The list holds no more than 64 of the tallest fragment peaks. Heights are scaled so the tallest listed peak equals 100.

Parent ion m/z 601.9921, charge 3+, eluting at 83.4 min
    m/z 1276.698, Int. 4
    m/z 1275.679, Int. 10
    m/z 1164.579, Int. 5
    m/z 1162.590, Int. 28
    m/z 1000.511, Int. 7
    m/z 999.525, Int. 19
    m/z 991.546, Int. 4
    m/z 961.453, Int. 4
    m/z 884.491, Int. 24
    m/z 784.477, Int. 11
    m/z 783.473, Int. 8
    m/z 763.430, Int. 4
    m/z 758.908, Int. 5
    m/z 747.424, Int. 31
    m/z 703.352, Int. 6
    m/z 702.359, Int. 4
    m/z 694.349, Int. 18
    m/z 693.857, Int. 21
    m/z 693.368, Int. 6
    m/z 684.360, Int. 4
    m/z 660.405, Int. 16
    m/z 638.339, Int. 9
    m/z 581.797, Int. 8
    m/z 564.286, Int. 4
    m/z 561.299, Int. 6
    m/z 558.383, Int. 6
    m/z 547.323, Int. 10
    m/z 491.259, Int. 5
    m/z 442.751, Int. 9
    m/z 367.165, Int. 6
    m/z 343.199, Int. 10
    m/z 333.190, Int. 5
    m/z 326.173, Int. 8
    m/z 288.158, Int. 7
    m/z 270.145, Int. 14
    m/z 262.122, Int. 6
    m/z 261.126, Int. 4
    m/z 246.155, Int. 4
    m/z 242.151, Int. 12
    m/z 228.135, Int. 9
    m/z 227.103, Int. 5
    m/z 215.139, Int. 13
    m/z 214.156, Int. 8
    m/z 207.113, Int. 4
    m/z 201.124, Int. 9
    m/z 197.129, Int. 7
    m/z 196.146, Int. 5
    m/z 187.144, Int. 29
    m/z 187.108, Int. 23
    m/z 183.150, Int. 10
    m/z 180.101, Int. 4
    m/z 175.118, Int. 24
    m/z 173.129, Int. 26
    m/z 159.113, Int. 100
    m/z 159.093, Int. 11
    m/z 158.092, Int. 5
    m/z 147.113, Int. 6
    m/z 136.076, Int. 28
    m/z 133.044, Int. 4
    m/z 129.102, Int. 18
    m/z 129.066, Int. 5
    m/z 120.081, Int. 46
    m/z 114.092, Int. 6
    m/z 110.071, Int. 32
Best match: SVTLQIYN[Deamidated]HSLTLSAR (prob. 0.99)
Precursor mass error: +1.0 ppm
Explained intensity: 69%
Bond coverage: 13 of 15
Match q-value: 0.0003
Protein: IgGFc-binding protein (FCGBP, Q9Y6R7)
Taxon: Homo sapiens
Residues the ladder does not order: S1-V2, T12-L13
Annotation:
immonium H: 110.071
immonium Y: 136.076
y1-NH3: 158.092
a2: 159.113
int VT-CO: 173.129
y1: 175.118
b2: 187.108
int TL-CO: 187.144
int TL-H2O: 197.129
int VT: 201.124
int LQ-CO: 214.156
int TL: 215.139
int LQ: 242.151
y2: 246.155
b3-H2O: 270.145
b3: 288.158
y3: 333.190
int TLQ: 343.199
y8²⁺: 442.751
y9-H2O²⁺: 491.259
y5: 547.323
y10²⁺: 581.797
y11²⁺: 638.339
y6: 660.405
y12-H2O²⁺: 693.368
y12-NH3²⁺: 693.857
y12²⁺: 702.359
y7: 747.424
y13²⁺: 758.908
y8: 884.491
y9: 999.525
y10: 1162.590
y11: 1275.679

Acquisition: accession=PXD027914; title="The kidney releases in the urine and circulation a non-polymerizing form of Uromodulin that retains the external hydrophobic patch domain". Taxon: Homo sapiens. Protease for the digest: trypsin. Fragmentation method: HCD.